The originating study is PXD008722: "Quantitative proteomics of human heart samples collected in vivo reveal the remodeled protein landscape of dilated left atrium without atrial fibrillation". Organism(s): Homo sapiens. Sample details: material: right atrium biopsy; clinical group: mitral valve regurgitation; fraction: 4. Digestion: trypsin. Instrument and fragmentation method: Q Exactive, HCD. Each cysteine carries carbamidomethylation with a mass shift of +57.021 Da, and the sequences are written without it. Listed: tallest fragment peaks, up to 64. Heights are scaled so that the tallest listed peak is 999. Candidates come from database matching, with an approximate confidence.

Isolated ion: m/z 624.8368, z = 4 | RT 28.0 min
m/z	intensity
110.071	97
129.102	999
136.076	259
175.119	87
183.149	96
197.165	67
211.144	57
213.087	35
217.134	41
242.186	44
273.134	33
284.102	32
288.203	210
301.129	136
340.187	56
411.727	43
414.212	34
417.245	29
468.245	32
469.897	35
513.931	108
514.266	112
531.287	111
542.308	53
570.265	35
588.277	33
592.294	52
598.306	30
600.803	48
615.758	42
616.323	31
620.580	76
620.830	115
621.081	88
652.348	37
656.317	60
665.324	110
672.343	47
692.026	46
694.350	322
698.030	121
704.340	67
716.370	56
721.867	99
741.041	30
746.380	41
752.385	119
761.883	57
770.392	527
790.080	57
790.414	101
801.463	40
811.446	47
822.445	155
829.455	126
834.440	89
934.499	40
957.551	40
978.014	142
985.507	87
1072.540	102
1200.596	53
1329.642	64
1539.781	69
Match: KIYHSSIKPLEQSYKYNELR (near certain, 99%)
Modifications: none; Backbone bonds with an ion: 19 of 19; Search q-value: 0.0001; Protein: Sarcalumenin (SRL, Q86TD4); Taxon: Homo sapiens; Observed mass: 2495.318 Da; Residues the ladder does not order: none
Identified fragments:
- imm H, 110.071
- imm Y, 136.076
- y1, 175.119
- int(PL-CO), 183.149
- int(PL), 211.144
- b2, 242.186
- int(YH-CO), 273.134
- y2, 288.203
- int(YH), 301.129
- int(PLE), 340.187
- y6(2+), 411.727
- int(IYH), 414.212
- y3, 417.245
- int(PLEQ), 468.245
- y12(3+), 513.931
- y4-NH3, 514.266
- y4, 531.287
- b4, 542.308
- y9-NH3(2+), 592.294
- y9(2+), 600.803
- parent-NH3(4+), 620.580
- parent-NH3(4+) 13C, 620.830
- parent-NH3(4+) 13C2, 621.081
- y16(3+), 652.348
- y10-H2O(2+), 656.317
- y10(2+), 665.324
- y5, 694.350
- y17(3+), 698.030
- b6, 716.370
- y11(2+), 721.867
- y18(3+), 752.385
- y12-NH3(2+), 761.883
- y12(2+), 770.392
- y19(3+), 790.080
- y19(3+) 13C, 790.414
- a7, 801.463
- b7-H2O, 811.446
- y6, 822.445
- b7, 829.455
- y13(2+), 834.440
- y15(2+), 934.499
- b8, 957.551
- y16(2+), 978.014
- y7, 985.507
- y8, 1072.540
- y9, 1200.596
- y10, 1329.642
- y12, 1539.781